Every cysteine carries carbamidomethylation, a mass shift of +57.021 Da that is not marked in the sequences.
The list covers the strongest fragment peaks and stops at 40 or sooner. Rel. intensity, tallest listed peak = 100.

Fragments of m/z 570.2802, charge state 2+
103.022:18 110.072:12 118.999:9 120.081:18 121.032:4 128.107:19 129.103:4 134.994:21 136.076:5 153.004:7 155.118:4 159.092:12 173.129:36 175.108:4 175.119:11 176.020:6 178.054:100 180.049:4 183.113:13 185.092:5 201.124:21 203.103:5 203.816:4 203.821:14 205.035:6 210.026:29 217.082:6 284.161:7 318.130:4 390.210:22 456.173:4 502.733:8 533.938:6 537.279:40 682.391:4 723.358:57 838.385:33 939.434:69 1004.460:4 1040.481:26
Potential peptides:
1. VTTDWFSQR	99%
Chemical formula: C51H74N14O16; Theoretical neutral mass: 1138.5407 Da; Precursor mass error: +4.5 ppm; Share of listed intensity explained: 57%; Bond coverage: 7 of 8
Fragment assignments: imm F at 120.081; imm W at 159.092; a2 at 173.129; int(TT-CO) at 175.108; y1 at 175.119; b2-H2O at 183.113; int(TT-H2O) at 185.092; b2 at 201.124; int(TT) at 203.103; int(TD) at 217.082; b3-H2O at 284.161; int(TTD) at 318.130; y3 at 390.210; y4 at 537.279; y5 at 723.358; y6 at 838.385; y7 at 939.434; y8 at 1040.481

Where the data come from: The sample derives from Homo sapiens. Conditions of this sample: strain: U2OS; material: cells; method: Q Exactive HF. The sample was digested using trypsin. Which fragmentation method? HCD.